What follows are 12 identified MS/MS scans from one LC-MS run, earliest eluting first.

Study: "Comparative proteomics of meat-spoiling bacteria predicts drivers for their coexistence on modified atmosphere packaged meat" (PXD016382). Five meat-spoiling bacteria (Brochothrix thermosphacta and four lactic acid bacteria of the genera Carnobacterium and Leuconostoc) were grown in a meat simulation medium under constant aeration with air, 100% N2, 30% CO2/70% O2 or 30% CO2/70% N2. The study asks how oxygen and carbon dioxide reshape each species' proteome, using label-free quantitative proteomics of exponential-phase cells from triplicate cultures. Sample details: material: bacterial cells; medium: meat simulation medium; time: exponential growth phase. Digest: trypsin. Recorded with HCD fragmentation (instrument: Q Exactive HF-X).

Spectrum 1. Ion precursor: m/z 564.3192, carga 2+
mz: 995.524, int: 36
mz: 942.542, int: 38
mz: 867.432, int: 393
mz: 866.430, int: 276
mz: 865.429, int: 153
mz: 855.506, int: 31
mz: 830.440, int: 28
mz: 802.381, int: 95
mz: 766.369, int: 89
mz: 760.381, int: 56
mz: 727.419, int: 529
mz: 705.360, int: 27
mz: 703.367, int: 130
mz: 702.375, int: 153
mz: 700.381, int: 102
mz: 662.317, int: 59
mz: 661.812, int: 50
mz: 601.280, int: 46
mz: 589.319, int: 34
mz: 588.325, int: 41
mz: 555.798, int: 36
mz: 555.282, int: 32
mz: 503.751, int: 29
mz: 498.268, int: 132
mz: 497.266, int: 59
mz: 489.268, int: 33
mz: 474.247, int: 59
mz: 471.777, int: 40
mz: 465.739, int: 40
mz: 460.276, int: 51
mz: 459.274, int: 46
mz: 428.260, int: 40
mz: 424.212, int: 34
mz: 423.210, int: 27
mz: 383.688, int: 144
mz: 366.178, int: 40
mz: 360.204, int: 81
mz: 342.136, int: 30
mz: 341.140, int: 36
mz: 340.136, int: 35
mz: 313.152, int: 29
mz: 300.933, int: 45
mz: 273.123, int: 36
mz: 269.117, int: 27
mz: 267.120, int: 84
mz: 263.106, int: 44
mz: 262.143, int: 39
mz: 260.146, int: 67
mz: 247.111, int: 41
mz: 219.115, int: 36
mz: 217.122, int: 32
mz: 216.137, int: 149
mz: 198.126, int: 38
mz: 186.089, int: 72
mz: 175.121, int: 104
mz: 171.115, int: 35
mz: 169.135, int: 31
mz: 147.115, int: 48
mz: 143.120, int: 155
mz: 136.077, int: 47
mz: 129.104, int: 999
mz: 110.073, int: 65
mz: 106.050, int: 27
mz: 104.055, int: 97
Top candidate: ANSKPENLVR, probability 99%
Mass error: +12.7 ppm
Peak identities: 727.419 [y6], 498.268 [b5], 175.121 [y1], 186.089 [b2], 471.777 [y8++], 428.260 [y7++], 942.542 [y8], 273.123 [b3], 555.798 [precursor-NH3++], 855.506 [y7]
Probable co-eluting peptide: MKYNEVANR [z=2] - 260.146 [b2], 360.204 [y3], 423.210 [b3], 459.274 [y4], 865.429 [y7]

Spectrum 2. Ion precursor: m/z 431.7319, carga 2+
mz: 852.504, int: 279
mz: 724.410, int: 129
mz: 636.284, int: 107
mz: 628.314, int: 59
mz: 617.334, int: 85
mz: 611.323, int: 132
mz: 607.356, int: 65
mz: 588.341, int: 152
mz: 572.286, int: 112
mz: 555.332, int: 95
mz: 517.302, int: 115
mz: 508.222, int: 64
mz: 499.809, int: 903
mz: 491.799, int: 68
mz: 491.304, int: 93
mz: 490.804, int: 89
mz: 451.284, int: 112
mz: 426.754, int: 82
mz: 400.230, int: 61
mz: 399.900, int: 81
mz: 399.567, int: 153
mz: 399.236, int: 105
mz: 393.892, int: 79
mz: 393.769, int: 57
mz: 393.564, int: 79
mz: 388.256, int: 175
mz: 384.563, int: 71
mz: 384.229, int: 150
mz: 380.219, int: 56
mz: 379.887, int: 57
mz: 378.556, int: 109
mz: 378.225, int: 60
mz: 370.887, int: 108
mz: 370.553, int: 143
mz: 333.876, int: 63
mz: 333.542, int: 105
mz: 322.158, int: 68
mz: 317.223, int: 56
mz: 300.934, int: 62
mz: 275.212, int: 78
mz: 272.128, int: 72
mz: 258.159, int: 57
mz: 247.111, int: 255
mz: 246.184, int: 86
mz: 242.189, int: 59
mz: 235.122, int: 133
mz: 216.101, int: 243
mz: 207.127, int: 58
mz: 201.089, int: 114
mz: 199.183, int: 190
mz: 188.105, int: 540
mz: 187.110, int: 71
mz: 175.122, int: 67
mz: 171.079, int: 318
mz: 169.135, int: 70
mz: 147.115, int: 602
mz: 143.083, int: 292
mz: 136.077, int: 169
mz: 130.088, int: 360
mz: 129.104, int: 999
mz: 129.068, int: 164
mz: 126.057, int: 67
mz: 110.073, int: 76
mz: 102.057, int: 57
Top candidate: LLQADM(+15.99)R, probability 90%
Mass error: +13.2 ppm
Peak identities: 199.183 [a2], 636.284 [y5], 322.158 [y2], 175.122 [y1], 508.222 [y4]

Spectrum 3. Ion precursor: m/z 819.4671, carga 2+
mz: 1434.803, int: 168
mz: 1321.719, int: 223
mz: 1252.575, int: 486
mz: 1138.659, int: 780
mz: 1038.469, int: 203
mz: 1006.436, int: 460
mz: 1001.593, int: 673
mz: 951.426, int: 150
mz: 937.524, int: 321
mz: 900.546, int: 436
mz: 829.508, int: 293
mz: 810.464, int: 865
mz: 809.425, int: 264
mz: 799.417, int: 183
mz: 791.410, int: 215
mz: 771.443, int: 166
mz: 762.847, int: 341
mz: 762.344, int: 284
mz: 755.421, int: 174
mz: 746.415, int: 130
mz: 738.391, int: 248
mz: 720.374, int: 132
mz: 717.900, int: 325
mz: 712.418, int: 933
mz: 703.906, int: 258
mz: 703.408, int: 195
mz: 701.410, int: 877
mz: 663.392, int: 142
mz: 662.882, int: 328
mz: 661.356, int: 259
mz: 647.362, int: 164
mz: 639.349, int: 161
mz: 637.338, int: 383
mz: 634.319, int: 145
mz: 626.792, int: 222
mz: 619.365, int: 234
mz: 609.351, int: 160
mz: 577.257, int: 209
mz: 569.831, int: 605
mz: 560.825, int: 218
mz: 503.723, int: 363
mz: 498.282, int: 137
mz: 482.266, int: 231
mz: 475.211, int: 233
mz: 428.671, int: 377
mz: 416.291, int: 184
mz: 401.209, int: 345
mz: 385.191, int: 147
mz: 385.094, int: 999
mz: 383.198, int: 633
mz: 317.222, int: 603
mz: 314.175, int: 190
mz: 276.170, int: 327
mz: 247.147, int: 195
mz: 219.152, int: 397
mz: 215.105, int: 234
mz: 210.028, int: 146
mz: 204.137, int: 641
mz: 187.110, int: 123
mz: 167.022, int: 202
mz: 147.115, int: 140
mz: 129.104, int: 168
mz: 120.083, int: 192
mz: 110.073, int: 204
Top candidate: VDVSVHTAKPGMVIGK, probability 99%
Mass error: +13.8 ppm
Peak identities: 712.418 [y14++], 701.410 [y7], 810.464 [precursor-H2O++], 1138.659 [y11], 1001.593 [y10], 204.137 [y2], 383.198 [b4-H2O], 569.831 [y11++], 317.222 [y3], 900.546 [y9], 637.338 [b6], 401.209 [b4], 662.882 [y13++], 717.900 [b14++], 937.524 [b9], 829.508 [y8], 809.425 [b8], 661.356 [b13++], 703.906 [y14-NH3++], 738.391 [b7], 215.105 [b2], 619.365 [y12++], 482.266 [b5-H2O], 1321.719 [b13], 560.825 [y11-H2O++], 791.410 [b8-H2O], 110.073 [H immonium], 703.408 [y14-H2O++], 314.175 [b3], 416.291 [y4], 129.104 [y1-H2O], 1434.803 [b14], 147.115 [y1], 498.282 [int(PGMVI)], 720.374 [b7-H2O], 746.415 [b15++], 187.110 [a2]

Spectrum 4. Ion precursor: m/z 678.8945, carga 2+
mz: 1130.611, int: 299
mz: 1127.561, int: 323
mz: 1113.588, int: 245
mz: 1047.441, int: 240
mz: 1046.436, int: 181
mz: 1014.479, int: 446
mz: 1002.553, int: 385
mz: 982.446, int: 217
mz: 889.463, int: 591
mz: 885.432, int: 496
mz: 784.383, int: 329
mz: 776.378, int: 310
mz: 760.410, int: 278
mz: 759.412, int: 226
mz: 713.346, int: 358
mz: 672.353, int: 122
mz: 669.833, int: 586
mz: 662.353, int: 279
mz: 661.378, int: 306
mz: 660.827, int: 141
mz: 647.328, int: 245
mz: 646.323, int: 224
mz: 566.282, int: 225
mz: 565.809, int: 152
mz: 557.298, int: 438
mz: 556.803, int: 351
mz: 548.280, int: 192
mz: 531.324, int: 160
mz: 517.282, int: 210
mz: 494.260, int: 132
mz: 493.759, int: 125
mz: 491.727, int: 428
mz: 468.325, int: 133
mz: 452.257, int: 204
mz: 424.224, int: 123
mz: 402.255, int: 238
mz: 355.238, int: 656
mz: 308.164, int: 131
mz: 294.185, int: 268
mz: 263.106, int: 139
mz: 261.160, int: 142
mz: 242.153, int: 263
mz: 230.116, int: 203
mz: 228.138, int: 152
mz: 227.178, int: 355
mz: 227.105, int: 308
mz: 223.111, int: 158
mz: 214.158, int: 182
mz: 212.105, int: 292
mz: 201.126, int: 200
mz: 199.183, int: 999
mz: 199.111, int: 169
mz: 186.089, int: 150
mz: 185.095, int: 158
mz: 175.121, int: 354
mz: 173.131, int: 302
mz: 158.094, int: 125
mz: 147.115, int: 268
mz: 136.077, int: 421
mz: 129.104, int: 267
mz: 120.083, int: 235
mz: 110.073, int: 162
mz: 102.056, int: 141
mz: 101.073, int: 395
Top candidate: LIQILNTHYNK, probability 99%
Mass error: +13.5 ppm
Peak identities: 199.183 [a2], 355.238 [b3], 889.463 [y7], 557.298 [y9-NH3++], 136.077 [Y immonium], 101.073 [Q immonium], 1002.553 [y8], 227.178 [b2], 556.803 [y9-H2O++], 776.378 [y6], 1130.611 [y9], 147.115 [y1], 129.104 [y1-H2O], 1113.588 [y9-NH3], 110.073 [H immonium], 565.809 [y9++], 261.160 [y2], 468.325 [b4], 424.224 [y3]
Probable co-eluting peptide: QTIETAFNNYR [z=2] - 175.121 [y1], 230.116 [b2], 713.346 [y5], 784.383 [y6], 885.432 [y7], 1014.479 [y8], 1127.561 [y9]

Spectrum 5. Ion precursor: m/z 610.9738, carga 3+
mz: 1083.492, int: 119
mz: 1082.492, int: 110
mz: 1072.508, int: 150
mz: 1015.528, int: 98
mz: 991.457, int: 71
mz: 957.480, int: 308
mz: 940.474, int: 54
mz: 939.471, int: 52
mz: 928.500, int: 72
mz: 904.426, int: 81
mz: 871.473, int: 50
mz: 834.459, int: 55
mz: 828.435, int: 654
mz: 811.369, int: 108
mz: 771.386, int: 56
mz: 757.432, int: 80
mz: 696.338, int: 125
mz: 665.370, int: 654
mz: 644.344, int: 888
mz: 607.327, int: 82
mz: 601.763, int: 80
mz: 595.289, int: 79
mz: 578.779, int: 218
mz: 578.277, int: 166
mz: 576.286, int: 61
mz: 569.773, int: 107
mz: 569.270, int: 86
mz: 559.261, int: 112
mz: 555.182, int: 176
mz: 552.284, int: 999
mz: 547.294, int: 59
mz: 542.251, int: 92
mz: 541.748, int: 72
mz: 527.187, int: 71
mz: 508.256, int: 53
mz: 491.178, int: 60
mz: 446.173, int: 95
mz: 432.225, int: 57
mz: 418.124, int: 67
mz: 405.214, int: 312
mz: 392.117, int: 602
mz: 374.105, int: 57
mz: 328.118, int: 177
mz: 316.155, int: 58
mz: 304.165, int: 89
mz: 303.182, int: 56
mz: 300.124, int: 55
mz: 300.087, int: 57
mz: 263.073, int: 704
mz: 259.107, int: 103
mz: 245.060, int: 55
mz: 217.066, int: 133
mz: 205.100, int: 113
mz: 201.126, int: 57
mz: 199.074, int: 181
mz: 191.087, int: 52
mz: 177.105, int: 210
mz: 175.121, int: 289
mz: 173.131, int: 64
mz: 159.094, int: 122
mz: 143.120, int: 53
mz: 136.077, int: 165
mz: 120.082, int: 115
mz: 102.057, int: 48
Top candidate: IQHEVINWDTYEQR, probability 90%
Mass error: +16.3 ppm
Peak identities: 175.121 [y1], 136.077 [Y immonium], 696.338 [y5], 159.094 [W immonium], 811.369 [y6], 304.165 [b5++], 607.327 [b5], 595.289 [y4], 432.225 [y3], 303.182 [y2], 834.459 [b7], 508.256 [b4], 102.057 [E immonium]
Probable co-eluting peptide: M(+15.99)DEYIFTER [z=2] - 263.073 [b2], 392.117 [b3], 405.214 [y3], 552.284 [y4], 555.182 [b4], 665.370 [y5], 828.435 [y6], 957.480 [y7], 1072.508 [y8]

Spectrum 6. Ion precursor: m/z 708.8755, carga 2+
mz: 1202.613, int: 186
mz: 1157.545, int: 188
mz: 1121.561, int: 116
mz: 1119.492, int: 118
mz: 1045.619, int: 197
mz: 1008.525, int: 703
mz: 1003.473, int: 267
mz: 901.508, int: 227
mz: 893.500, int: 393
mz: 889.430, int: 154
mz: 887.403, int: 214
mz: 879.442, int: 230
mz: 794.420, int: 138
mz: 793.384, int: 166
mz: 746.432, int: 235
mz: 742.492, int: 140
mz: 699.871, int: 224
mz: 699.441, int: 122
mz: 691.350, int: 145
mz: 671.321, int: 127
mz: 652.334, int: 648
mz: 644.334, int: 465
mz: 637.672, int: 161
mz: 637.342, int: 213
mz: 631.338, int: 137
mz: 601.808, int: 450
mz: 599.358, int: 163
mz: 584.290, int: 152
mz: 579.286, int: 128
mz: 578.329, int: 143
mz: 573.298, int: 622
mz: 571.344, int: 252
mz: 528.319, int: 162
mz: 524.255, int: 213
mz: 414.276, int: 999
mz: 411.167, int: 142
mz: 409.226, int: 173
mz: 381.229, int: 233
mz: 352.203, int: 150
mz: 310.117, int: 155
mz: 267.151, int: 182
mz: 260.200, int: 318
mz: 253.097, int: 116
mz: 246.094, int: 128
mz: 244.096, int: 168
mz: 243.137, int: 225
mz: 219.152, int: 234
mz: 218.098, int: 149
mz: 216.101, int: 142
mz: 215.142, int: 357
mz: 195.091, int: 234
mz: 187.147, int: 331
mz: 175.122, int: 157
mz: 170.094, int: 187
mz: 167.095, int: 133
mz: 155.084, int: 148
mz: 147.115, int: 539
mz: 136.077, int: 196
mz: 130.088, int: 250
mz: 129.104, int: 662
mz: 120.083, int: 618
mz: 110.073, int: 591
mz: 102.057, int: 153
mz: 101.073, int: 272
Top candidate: ITGHDFFANPGLK, probability 99%
Mass error: +11.8 ppm
Peak identities: 414.276 [y4], 1008.525 [y9], 129.104 [y1-H2O], 652.334 [y12++], 573.298 [y10++], 120.083 [F immonium], 110.073 [H immonium], 147.115 [y1], 601.808 [y11++], 893.500 [y8], 215.142 [b2], 187.147 [a2], 260.200 [y2], 1003.473 [b9], 130.088 [y1-NH3], 746.432 [y7], 195.091 [int(GH)], 381.229 [a4], 699.871 [precursor-H2O++], 524.255 [b5], 1157.545 [b11], 1202.613 [y11], 409.226 [b4], 599.358 [y6], 528.319 [y5], 310.117 [int(GHD)], 889.430 [b8], 155.084 [int(PG)], 411.167 [int(TGHD)], 167.095 [int(GH-CO)], 579.286 [b11++], 671.321 [b6], 253.097 [int(HD)]

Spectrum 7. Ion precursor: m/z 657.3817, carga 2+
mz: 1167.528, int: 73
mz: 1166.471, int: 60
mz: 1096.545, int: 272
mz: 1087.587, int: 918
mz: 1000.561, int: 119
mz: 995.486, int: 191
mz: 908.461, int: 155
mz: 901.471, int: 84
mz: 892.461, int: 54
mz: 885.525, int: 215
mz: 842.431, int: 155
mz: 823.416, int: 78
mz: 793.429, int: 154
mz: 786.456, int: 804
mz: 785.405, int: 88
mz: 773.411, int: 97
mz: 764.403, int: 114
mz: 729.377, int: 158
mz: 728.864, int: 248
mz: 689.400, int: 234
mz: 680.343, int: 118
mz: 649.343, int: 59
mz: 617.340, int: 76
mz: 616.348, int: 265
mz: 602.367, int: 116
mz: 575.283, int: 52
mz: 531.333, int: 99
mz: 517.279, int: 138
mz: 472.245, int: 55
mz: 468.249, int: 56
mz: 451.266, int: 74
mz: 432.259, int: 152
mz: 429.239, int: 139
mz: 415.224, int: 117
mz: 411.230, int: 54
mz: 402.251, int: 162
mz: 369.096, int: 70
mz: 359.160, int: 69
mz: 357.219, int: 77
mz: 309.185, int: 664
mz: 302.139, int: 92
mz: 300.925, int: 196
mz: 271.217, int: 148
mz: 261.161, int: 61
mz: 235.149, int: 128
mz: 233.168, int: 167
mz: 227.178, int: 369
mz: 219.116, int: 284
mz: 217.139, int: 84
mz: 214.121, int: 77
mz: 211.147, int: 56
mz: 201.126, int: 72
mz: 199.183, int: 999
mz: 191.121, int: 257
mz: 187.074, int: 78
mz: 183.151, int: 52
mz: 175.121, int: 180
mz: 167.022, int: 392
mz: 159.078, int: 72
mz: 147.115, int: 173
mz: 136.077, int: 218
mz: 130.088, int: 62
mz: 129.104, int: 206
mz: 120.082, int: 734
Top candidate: LISDVGIVDVQR, probability 99%
Mass error: +10.5 ppm
Peak identities: 199.183 [a2], 1087.587 [y10], 786.456 [y7], 227.178 [b2], 616.348 [y5], 885.525 [y8], 175.121 [y1], 402.251 [y3], 429.239 [b4], 517.279 [y4], 1000.561 [y9], 415.224 [int(ISDV)], 302.139 [int(SDV)], 359.160 [int(SDVG)], 411.230 [b4-H2O]
Probable co-eluting peptide: FATSDLNDLYR [z=2] - 219.116 [b2], 680.343 [y5], 793.429 [y6], 908.461 [y7], 995.486 [y8], 1096.545 [y9]

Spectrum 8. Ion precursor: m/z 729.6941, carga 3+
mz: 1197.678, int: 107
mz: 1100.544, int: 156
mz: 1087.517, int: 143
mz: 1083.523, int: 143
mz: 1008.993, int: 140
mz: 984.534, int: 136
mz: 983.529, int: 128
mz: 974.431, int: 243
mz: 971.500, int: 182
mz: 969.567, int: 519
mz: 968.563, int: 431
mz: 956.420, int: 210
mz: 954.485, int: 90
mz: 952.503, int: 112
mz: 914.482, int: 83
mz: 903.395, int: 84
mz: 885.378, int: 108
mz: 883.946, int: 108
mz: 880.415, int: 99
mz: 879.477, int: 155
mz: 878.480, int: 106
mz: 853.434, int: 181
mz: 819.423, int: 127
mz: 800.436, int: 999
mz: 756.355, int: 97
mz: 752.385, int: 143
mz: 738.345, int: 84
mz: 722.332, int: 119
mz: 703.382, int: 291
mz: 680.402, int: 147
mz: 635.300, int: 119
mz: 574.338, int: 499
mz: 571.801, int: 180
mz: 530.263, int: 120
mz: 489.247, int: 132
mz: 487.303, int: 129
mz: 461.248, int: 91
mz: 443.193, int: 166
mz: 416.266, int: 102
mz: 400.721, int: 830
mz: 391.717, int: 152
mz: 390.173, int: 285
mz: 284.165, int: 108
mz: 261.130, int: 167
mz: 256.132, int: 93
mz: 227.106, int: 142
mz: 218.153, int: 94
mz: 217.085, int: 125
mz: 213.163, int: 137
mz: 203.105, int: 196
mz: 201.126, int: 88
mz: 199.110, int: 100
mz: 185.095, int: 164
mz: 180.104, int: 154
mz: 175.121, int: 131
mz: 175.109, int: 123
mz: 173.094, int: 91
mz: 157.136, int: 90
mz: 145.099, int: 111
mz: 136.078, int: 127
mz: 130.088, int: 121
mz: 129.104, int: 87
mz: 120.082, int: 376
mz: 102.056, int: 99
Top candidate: EGFWHVM(+15.99)AIEGNPESAQLR, probability 99%
Mass error: +17.8 ppm
Peak identities: 800.436 [y7], 400.721 [y7++], 574.338 [y5], 120.082 [F immonium], 703.382 [y6], 974.431 [b8], 956.420 [b8-H2O], 971.500 [y9], 443.193 [b7-H2O++], 1100.544 [y10], 391.717 [y7-H2O++], 1083.523 [y10-NH3], 1087.517 [b9], 227.106 [int(PE)], 175.121 [y1], 487.303 [y4], 217.085 [int(ES)], 885.378 [b7-H2O], 416.266 [y3], 199.110 [int(PE-CO)], 102.056 [a1], 756.355 [b6], 738.345 [b6-H2O], 903.395 [b7], 914.482 [y8]

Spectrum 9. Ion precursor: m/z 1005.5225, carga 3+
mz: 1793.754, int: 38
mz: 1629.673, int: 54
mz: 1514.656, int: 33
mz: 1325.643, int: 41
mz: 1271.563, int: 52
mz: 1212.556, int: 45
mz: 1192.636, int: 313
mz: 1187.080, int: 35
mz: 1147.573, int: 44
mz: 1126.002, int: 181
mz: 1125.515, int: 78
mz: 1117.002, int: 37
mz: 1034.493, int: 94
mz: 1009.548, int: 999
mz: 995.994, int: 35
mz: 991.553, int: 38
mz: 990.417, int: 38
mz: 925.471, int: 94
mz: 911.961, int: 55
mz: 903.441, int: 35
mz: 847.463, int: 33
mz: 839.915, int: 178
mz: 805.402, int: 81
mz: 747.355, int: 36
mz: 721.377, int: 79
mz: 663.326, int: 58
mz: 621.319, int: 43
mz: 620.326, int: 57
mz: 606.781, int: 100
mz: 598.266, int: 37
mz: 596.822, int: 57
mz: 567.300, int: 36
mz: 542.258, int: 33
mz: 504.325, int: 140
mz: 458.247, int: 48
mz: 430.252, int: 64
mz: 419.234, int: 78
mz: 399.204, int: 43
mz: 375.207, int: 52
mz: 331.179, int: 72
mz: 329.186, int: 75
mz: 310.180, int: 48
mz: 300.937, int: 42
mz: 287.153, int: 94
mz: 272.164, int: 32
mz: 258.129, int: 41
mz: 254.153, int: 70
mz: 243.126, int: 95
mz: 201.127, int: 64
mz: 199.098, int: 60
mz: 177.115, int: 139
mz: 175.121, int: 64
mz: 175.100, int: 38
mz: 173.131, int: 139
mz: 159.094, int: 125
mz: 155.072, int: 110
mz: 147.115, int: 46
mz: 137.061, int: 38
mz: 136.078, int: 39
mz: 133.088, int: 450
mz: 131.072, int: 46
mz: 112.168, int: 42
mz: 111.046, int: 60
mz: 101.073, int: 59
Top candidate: NGIHNASFNQEIVNANVPTFSIDLNTGK, probability 90%
Mass error: +18.7 ppm
Peak identities: 1192.636 [y11], 606.781 [b11++], 805.402 [b15++], 419.234 [y4], 101.073 [Q immonium], 663.326 [b12++], 596.822 [y11++], 911.961 [b17++], 147.115 [y1], 1212.556 [b11], 1325.643 [b12], 598.266 [b11-NH3++], 903.441 [b17-NH3++], 542.258 [b10++], 847.463 [y8]

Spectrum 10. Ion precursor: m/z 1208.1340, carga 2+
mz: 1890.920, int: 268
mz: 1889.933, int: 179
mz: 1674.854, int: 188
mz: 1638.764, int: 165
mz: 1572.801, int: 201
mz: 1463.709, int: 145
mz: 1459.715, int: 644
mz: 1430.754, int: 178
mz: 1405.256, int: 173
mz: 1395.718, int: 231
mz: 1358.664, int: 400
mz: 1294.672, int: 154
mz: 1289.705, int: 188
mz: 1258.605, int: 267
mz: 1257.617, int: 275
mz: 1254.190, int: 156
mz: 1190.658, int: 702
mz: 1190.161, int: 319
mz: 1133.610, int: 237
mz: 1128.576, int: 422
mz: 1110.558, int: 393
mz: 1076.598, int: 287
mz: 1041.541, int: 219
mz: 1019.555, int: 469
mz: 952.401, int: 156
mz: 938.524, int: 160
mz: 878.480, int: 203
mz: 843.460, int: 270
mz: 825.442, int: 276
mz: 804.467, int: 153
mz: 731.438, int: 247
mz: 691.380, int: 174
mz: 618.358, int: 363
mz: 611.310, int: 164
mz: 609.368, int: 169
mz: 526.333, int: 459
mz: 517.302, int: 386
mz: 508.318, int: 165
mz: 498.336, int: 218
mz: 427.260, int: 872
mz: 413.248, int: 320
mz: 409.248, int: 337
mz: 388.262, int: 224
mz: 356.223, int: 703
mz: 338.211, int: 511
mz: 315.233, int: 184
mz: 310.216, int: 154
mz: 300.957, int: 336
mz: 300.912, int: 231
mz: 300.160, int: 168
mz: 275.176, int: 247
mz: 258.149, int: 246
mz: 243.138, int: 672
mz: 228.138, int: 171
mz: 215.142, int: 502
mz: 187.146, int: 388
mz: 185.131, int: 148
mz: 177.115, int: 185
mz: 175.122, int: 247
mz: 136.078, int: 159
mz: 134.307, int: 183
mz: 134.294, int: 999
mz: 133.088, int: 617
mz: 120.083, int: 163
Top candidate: ELLAVTDTLTTESYM(+15.99)LTEIQK, probability 99%
Mass error: +16.4 ppm
Peak identities: 427.260 [b4], 356.223 [b3], 243.138 [b2], 1459.715 [y12], 338.211 [b3-H2O], 215.142 [a2], 526.333 [b5], 1128.576 [y9], 1358.664 [y11], 1110.558 [y9-H2O], 517.302 [y4], 618.358 [y5], 409.248 [b4-H2O], 825.442 [b8-H2O], 1257.617 [y10], 843.460 [b8], 275.176 [y2], 731.438 [y6], 258.149 [y2-NH3], 1395.718 [y12-CH4SO], 388.262 [y3], 1041.541 [y8], 498.336 [a5], 878.480 [y7], 1572.801 [y13], 1889.933 [y16], 609.368 [b6-H2O], 508.318 [b5-H2O], 938.524 [b9-H2O], 136.078 [Y immonium], 1294.672 [y11-CH4SO], 185.131 [int(LA)]

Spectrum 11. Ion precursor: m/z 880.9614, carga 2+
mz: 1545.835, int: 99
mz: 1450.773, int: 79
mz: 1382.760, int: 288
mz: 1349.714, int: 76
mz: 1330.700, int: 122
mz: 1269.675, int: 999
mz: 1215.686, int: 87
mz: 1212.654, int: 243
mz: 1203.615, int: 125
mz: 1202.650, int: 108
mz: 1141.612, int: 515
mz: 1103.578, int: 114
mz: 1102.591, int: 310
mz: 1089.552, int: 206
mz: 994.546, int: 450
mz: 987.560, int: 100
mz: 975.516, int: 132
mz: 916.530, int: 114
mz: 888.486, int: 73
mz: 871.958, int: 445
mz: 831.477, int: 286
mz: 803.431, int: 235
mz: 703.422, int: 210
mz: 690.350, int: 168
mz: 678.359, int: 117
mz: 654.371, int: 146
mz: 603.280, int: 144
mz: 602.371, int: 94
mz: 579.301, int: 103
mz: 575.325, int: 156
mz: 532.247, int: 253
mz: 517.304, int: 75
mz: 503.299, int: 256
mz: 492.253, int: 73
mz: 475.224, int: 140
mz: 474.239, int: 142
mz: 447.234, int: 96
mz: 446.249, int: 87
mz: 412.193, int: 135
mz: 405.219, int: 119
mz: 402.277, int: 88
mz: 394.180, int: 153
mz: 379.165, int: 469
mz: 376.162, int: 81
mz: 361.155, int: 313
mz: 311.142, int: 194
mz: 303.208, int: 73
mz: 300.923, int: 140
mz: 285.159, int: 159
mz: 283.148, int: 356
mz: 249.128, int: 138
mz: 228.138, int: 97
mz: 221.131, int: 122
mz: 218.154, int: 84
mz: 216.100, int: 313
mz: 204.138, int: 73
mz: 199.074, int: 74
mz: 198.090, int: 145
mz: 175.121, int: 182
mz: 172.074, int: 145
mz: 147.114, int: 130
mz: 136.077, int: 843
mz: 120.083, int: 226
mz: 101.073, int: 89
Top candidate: QSYIGAFYQTVSQLR, probability 99%
Mass error: +10.7 ppm
Peak identities: 1269.675 [y11], 136.077 [Y immonium], 1141.612 [y9], 379.165 [b3], 994.546 [y8], 871.958 [precursor-H2O++], 283.148 [int(FY-CO)], 216.100 [b2], 361.155 [b3-H2O], 1382.760 [y12], 831.477 [y7], 503.299 [y4], 532.247 [b5-NH3], 1212.654 [y10], 120.083 [F immonium], 703.422 [y6], 311.142 [int(FY)], 175.121 [y1], 198.090 [b2-H2O], 603.280 [b6-NH3], 474.239 [b4-H2O], 475.224 [b4-NH3], 405.219 [int(YIGA)], 1545.835 [y13], 602.371 [y5], 101.073 [a1], 199.074 [b2-NH3], 492.253 [b4]
Probable co-eluting peptide: GNLM(+15.99)DIDAIIDGLNSGK [z=2] - 147.114 [y1], 172.074 [b2], 204.138 [y2], 285.159 [b3], 575.325 [y6], 690.350 [y7], 803.431 [y8], 987.560 [y10], 1102.591 [y11], 1330.700 [y13]

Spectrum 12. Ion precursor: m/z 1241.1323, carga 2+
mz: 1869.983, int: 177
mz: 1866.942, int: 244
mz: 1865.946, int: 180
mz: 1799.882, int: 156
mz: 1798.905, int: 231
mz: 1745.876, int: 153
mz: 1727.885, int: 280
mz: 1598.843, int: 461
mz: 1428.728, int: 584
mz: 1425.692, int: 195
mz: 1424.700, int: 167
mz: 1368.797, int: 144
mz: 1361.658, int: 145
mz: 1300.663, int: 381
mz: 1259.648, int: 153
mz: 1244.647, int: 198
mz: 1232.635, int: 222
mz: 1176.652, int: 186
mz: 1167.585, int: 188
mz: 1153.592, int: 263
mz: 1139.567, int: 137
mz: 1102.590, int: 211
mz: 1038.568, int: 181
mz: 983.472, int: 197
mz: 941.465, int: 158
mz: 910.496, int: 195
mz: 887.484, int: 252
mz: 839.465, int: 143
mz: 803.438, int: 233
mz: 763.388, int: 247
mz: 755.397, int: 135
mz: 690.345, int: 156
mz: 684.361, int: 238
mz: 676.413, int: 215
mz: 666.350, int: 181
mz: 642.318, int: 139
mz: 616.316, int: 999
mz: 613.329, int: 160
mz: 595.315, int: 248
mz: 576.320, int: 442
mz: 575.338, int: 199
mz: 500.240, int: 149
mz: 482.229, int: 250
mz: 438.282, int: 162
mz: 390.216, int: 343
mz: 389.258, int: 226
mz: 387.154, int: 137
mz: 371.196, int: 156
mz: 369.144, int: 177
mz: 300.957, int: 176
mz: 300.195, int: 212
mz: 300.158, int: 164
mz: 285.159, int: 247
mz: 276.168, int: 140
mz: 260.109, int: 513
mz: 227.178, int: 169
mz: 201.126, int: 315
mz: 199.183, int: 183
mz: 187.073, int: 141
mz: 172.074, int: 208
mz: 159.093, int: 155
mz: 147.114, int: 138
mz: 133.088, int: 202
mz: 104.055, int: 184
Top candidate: FRQNILDELDNVNFFPEWGK, probability 90%
Mass error: +15.1 ppm
Peak identities: 616.316 [y5], 390.216 [y3], 887.484 [b7], 763.388 [y6], 1866.942 [b15 13C], 1232.635 [precursor-NH3++], 1244.647 [b10], 1167.585 [y19++], 1865.946 [b15], 159.093 [W immonium], 147.114 [y1], 1139.567 [b18++]
Probable co-eluting peptide: EAGELLAAEGIQFDQAYTSVLTR [z=2] - 276.168 [y2], 387.154 [b4], 389.258 [y3], 500.240 [b5], 613.329 [b6], 684.361 [b7], 755.397 [b8], 941.465 [b10], 1038.568 [y9], 1153.592 [y10], 1300.663 [y11], 1428.728 [y12], 1598.843 [y14], 1727.885 [y15]